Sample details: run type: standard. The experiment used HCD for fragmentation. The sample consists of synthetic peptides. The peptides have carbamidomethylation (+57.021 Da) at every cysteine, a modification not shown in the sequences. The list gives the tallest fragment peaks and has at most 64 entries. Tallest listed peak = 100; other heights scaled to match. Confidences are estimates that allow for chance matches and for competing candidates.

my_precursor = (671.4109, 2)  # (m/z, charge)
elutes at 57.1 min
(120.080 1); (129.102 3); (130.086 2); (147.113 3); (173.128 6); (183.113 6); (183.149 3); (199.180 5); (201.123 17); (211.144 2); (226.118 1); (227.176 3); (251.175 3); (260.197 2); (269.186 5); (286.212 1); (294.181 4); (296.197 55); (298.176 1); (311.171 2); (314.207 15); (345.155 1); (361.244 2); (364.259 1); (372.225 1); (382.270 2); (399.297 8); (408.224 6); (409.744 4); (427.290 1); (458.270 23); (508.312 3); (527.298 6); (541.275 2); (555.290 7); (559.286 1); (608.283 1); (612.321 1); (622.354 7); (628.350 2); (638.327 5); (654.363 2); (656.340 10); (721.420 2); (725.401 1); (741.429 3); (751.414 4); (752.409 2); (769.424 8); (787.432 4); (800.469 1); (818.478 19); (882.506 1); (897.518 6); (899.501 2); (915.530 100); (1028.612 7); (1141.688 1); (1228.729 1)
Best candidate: ISLLPPVNFTIK
How sure: 0.99
Alternative assignments: none in contention
Calculated mass: 1340.8068 Da
Bonds covered: 11 of 11
Observed mass: 1340.807 Da
Order taken from the database: none
Explained peaks: {"120.080": "imm(F)", "129.102": "y1-H2O", "130.086": "y1-NH3", "147.113": "y1", "173.128": "a2", "183.113": "b2-H2O", "183.149": "internal-LP-CO", "199.180": "internal-LL-CO", "201.123": "b2", "211.144": "internal-LP", "227.176": "internal-LL", "260.197": "y2", "286.212": "a3", "294.181": "internal-PPV", "296.197": "b3-H2O", "311.171": "internal-PVN", "314.207": "b3", "361.244": "y3", "399.297": "a4", "408.224": "internal-PPVN", "409.744": "y7^2", "427.290": "b4", "458.270": "y8^2", "508.312": "y4", "555.290": "internal-PPVNF", "559.286": "internal-PVNFT", "622.354": "y5", "656.340": "internal-PPVNFT", "721.420": "y6", "800.469": "y7-H2O", "818.478": "y7", "897.518": "y8-H2O", "915.530": "y8", "1028.612": "y9", "1141.688": "y10", "1228.729": "y11"}